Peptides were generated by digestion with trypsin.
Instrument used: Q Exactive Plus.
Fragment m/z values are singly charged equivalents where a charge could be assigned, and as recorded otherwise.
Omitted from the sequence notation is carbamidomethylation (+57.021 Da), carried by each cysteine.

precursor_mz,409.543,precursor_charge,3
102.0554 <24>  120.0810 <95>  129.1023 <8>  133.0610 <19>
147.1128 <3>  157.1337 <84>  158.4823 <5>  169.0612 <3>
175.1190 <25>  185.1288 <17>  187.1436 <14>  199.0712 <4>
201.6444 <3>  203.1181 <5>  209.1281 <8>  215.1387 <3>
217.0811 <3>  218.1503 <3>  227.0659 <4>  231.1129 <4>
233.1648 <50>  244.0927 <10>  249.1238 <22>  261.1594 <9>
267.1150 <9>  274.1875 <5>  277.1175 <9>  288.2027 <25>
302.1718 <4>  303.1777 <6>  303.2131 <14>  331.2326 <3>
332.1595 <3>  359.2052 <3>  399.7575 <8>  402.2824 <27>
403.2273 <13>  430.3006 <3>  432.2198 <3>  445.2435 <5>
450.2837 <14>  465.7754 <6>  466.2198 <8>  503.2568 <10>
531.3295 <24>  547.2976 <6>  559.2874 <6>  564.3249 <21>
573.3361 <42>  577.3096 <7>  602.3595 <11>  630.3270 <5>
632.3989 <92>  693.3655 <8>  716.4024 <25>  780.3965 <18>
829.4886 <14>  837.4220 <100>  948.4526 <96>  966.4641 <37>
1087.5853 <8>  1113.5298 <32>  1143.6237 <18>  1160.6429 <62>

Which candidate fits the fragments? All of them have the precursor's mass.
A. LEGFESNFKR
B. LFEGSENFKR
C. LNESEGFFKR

B (LFEGSENFKR).

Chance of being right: 99%
Peaks accounted for: immonium E (102.0554); immonium F (120.0810); y1 (175.1190); int SE-H2O (199.0712); int SE (217.0811); a2 (233.1648); int EN (244.0927); int FE-CO (249.1238); b2 (261.1594); int FE (277.1175); y2 (303.2131); y3 (450.2837); y4-NH3 (547.2976); y4 (564.3249); y5 (693.3655); y6 (780.3965); y7 (837.4220); y8-H2O (948.4526); y8 (966.4641); y9 (1113.5298)